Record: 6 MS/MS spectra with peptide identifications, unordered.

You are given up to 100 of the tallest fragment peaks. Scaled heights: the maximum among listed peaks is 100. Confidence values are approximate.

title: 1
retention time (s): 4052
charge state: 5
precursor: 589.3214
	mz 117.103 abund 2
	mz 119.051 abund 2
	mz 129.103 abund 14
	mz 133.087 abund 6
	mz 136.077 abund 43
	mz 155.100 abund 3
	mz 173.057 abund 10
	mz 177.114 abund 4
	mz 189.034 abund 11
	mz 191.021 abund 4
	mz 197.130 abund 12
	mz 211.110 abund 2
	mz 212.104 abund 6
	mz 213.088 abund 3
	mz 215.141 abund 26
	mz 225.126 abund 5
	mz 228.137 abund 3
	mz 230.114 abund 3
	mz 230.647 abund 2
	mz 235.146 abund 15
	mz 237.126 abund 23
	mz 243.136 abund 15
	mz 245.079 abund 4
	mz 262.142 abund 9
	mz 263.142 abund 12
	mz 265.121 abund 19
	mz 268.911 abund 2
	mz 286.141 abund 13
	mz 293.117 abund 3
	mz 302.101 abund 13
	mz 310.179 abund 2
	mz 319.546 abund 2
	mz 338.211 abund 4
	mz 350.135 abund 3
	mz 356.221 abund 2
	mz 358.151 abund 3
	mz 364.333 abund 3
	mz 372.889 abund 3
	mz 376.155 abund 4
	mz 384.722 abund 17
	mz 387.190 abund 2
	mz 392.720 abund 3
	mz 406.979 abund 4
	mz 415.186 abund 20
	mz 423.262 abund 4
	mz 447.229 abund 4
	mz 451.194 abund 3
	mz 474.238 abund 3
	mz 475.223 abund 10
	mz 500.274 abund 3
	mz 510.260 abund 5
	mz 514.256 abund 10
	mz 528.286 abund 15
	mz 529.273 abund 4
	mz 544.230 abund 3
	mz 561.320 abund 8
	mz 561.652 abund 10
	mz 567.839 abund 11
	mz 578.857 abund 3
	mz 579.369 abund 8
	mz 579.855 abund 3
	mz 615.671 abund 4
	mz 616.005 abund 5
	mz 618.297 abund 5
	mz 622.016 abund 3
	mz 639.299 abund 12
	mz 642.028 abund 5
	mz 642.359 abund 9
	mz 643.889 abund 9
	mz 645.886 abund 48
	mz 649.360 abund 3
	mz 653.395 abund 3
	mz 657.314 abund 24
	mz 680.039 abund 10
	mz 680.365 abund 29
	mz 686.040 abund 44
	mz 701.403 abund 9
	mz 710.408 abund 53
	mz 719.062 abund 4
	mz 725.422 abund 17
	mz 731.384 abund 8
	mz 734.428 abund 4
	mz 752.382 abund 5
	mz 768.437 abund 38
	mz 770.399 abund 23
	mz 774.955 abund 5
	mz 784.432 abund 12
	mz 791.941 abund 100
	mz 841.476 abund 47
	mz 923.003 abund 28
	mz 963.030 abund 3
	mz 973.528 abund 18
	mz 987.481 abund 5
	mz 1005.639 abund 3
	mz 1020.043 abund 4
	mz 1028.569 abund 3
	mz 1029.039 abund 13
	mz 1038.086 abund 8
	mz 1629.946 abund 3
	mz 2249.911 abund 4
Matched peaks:
ion	m/z
immonium Y	136.077
internal GD	173.057
internal QT-H2O	212.104
a2	215.141
b2-H2O	225.126
internal VQ	228.137
internal QT	230.114
internal YV-CO	235.146
internal TY-CO	237.126
b2	243.136
internal DE	245.079
y2	262.142
internal YV	263.142
internal TY	265.121
internal IGD	286.141
internal YE	293.117
internal GDE	302.101
b3-H2O	338.211
internal YEG	350.135
b3	356.221
internal IGDE	415.186
b5-H2O	510.260
y14^3+	561.320
y14^3+ iso1	561.652
y9^2+	567.839
y15^3+	615.671
y15^3+ iso1	616.005
b6-H2O	639.299
y11^2+	645.886
y16^3+	649.360
b6	657.314
y12-H2O^2+	701.403
y12^2+	710.408
b7-H2O	752.382
b7	770.399
y13^2+	791.941
y14^2+	841.476
y15^2+	923.003
y16^2+	973.528
y8	1005.639
y17-NH3^2+	1029.039
First choice: EIIGDELVQTYVYEGVEAKRIFKKD
How sure: almost certain
Also possible: none close

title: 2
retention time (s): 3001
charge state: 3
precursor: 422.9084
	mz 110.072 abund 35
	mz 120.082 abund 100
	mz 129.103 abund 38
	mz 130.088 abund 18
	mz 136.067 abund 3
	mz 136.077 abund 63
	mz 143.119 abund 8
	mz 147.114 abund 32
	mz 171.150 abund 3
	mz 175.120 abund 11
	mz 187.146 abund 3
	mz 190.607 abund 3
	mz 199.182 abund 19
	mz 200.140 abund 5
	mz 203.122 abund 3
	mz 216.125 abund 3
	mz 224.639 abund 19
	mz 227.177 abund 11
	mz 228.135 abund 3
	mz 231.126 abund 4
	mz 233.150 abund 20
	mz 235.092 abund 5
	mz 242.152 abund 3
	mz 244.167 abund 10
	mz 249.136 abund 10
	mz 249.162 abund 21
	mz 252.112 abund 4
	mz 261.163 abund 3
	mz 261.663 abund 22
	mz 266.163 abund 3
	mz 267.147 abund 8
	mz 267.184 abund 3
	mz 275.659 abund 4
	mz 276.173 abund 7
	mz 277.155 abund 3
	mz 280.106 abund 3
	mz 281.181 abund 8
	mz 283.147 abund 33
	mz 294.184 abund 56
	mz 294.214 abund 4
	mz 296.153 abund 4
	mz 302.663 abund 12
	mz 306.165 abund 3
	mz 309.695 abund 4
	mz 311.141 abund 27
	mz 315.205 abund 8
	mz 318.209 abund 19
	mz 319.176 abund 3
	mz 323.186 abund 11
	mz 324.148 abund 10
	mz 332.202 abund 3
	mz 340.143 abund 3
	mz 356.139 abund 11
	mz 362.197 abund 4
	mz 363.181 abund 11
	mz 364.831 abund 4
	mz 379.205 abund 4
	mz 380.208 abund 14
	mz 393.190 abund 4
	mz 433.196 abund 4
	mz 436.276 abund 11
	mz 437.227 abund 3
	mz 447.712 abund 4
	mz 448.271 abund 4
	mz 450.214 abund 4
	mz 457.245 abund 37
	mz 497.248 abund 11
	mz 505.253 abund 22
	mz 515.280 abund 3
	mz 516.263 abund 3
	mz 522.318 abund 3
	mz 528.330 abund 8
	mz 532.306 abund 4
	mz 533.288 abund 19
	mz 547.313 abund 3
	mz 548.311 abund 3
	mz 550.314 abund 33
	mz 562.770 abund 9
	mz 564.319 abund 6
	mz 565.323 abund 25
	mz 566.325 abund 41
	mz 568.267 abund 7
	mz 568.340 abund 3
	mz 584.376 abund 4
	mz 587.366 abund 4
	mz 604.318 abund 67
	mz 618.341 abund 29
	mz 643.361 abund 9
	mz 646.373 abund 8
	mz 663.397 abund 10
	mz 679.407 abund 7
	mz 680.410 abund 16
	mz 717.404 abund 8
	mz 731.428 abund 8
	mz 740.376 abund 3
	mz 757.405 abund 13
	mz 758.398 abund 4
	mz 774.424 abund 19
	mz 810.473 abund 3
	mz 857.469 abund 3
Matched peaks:
ion	m/z
immonium H	110.072
immonium F	120.082
y1-H2O	129.103
y1-NH3	130.088
immonium Y	136.077
y1	147.114
b3^2+	190.607
internal NL-CO	200.140
internal NL	228.135
b2-NH3	249.136
internal HN	252.112
internal IF	261.163
b2	266.163
b5-NH3^2+	267.147
b5^2+	275.659
y2-H2O	276.173
y2-NH3	277.155
internal FY-CO	283.147
y2	294.184
y4^2+	302.663
internal FY	311.141
b6^2+	332.202
b3-H2O	362.197
b3-NH3	363.181
y6-NH3^2+	379.205
b3	380.208
y3	457.245
a5	522.318
b5-H2O	532.306
b5-NH3	533.288
b5	550.314
y4	604.318
b6-NH3	646.373
b6	663.397
y5	717.404
y6-NH3	757.405
y6	774.424
b7	810.473
First choice: KHNLGIFYFK
How sure: almost certain
Also possible: none close

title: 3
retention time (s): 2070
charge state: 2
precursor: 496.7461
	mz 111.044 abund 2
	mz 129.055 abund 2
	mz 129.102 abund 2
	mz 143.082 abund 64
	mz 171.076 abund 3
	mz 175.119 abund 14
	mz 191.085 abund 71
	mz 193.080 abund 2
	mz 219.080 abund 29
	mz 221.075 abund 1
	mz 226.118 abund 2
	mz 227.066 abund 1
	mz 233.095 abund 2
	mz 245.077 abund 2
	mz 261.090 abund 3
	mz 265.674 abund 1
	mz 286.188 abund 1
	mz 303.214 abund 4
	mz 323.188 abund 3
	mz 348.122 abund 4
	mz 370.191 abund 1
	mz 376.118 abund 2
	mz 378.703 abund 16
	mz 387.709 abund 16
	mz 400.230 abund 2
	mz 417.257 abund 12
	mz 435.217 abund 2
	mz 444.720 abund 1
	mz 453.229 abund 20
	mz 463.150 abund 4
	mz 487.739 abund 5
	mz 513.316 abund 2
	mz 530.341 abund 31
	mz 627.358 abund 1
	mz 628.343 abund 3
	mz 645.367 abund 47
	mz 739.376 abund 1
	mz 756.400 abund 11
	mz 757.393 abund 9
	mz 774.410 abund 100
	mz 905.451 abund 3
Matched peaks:
ion	m/z
y1	175.119
a2	191.085
b2	219.080
internal ED-H2O	227.066
internal ME-CO	233.095
internal ED	245.077
internal ME	261.090
y4^2+	265.674
y2-NH3	286.188
y2	303.214
y5^2+	323.188
b3	348.122
internal MED	376.118
y6-H2O^2+	378.703
y6^2+	387.709
y3-NH3	400.230
y3	417.257
y7-NH3^2+	444.720
y7^2+	453.229
b4	463.150
precursor-H2O^2+	487.739
y4-NH3	513.316
y4	530.341
y5-H2O	627.358
y5-NH3	628.343
y5	645.367
y6-H2O	756.400
y6	774.410
y7	905.451
First choice: SMEDLNKR
How sure: almost certain
Also possible: none close

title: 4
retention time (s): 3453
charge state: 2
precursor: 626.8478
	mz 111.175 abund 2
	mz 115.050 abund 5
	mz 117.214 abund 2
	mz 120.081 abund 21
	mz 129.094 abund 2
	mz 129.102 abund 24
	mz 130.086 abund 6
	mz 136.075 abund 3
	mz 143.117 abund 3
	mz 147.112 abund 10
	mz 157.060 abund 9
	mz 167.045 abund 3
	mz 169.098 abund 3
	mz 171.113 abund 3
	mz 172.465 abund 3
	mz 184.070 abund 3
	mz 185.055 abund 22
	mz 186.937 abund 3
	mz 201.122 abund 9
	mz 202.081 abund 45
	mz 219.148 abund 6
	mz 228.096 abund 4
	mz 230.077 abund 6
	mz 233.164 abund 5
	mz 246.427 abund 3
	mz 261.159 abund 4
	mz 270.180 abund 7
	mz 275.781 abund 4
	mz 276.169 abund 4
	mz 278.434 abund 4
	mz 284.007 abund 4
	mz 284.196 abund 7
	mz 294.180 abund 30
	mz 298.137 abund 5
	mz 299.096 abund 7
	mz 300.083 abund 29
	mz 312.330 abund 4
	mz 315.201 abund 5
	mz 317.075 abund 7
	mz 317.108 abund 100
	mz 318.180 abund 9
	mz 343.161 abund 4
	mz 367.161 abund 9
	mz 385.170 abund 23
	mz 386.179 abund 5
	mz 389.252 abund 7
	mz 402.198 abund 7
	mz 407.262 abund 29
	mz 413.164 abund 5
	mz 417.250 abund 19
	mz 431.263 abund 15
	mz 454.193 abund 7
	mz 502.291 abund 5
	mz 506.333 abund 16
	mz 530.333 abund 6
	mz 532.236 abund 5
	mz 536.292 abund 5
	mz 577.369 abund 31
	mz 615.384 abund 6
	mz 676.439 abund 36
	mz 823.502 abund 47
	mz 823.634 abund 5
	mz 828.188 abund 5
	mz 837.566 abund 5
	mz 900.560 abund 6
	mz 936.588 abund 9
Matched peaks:
ion	m/z
immonium F	120.081
y1-H2O	129.102
y1-NH3	130.086
internal VA-CO	143.117
y1	147.112
internal VA	171.113
b2-H2O	184.070
b2-NH3	185.055
b2	202.081
internal ND	230.077
internal LF-CO	233.164
internal LF	261.159
internal VAV	270.180
y2-H2O	276.169
internal AVL	284.196
y2	294.180
b3-H2O	299.096
b3-NH3	300.083
b3	317.108
internal FVA	318.180
internal NDL	343.161
y3-H2O	389.252
y3	407.262
b4-NH3	413.164
internal FVAV	417.250
internal LFVA	431.263
y4	506.333
y5	577.369
y6	676.439
y7	823.502
y8	936.588
First choice: SNDLFVAVLFK
How sure: almost certain
Also possible: none close

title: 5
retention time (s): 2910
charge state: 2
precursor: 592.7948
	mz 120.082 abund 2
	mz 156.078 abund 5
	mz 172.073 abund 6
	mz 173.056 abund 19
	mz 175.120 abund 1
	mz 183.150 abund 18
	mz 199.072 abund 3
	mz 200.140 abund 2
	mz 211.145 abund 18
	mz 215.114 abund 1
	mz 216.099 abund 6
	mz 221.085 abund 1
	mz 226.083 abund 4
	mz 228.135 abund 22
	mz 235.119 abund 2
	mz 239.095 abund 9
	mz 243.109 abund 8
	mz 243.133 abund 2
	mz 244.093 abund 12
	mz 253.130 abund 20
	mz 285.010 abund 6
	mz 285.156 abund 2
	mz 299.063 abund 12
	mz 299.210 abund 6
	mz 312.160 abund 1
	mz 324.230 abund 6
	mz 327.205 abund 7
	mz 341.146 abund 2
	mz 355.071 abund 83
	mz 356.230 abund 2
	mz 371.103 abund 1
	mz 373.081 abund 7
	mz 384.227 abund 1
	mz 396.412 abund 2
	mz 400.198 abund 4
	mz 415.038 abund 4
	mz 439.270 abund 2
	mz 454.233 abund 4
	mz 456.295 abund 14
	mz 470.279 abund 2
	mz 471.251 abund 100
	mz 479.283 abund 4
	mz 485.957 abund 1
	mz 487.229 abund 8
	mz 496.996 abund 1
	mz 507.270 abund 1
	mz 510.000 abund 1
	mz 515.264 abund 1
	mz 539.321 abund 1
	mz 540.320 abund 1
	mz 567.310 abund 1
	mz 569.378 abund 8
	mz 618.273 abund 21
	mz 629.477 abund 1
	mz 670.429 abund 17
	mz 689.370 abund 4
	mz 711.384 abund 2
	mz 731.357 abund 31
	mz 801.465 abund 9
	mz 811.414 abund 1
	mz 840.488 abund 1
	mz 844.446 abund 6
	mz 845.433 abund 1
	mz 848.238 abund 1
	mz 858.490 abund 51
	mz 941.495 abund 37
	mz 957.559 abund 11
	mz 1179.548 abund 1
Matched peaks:
ion	m/z
immonium F	120.082
y1	156.078
b2	173.056
internal PI-CO	183.150
internal PI	211.145
a3	216.099
b3-H2O	226.083
y2-H2O	235.119
b3	244.093
y2	253.130
internal PII	324.230
b4	341.146
y3	400.198
b5	454.233
y8^2+	471.251
y4	487.229
a6	539.321
b6	567.310
y5	618.273
internal PIIMSF	689.370
y6	731.357
y7	844.446
y8	941.495
First choice: N[Deamidated]GAPIIMSFPH
How sure: almost certain
Also possible: none close

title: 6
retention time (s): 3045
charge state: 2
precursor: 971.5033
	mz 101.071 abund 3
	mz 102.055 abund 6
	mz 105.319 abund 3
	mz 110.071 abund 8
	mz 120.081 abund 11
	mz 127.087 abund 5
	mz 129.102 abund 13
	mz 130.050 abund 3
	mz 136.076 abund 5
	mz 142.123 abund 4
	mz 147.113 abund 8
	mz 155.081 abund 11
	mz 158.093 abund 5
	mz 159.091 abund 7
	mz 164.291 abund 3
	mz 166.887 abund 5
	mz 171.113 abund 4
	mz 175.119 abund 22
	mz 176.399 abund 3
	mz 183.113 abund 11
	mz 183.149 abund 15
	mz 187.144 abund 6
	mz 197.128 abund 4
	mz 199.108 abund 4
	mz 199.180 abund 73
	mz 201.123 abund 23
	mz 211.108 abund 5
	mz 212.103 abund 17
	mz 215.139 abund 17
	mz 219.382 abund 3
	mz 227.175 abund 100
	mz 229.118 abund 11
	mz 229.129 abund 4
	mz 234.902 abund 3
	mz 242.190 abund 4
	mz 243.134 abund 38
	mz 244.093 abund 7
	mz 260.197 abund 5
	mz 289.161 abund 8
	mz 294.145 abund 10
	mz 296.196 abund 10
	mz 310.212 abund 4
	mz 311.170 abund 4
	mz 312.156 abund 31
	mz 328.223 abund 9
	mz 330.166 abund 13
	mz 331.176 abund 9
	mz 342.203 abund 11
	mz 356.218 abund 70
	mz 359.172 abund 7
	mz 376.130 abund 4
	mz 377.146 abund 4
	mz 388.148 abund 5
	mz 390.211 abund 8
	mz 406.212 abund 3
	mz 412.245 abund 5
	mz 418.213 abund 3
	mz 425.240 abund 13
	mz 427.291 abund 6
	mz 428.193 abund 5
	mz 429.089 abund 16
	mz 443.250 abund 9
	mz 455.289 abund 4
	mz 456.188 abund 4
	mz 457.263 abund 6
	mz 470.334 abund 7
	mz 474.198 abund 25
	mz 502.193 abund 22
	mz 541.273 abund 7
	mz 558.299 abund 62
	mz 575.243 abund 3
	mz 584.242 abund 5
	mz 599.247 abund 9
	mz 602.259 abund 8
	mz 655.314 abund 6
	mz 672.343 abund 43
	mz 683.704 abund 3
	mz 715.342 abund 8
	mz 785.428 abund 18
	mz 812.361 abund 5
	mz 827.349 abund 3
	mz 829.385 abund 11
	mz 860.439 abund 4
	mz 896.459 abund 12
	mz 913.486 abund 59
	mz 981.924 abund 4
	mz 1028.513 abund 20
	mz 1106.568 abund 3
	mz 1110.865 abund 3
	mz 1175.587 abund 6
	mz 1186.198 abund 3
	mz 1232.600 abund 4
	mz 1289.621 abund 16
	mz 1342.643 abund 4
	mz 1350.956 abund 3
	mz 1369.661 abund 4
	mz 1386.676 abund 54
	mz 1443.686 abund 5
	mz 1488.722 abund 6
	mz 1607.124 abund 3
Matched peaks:
ion	m/z
immonium Q	101.071
immonium E	102.055
immonium F	120.081
internal PG-CO	127.087
internal PG	155.081
y1-NH3	158.093
internal TP-CO	171.113
y1	175.119
internal VT-H2O	183.113
internal TP	199.108
a2	199.180
internal VT	201.123
internal EV-H2O	211.108
internal NP	212.103
internal LE-CO	215.139
b2	227.175
internal EV	229.118
internal LE	243.134
internal DQ	244.093
y2	289.161
internal EVT-H2O	312.156
a3	328.223
internal EVT	330.166
internal LEV	342.203
b3	356.218
internal PGGF	359.172
internal GGFD	377.146
y3	390.211
a4	427.291
internal LEVT	443.250
b4	455.289
internal PGGFD	474.198
y5-NH3	541.273
y5	558.299
internal PGGFDQ	602.259
y6-NH3	655.314
y6	672.343
y7	785.428
y8-NH3	896.459
y8	913.486
y9	1028.513
y10	1175.587
y11	1232.600
y12	1289.621
y13-NH3	1369.661
y13	1386.676
First choice: ILEVTPGGFDQINPATNR
How sure: almost certain
Also possible: none close

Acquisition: The biological material was derived from Homo sapiens. MS/MS fragmentation: HCD.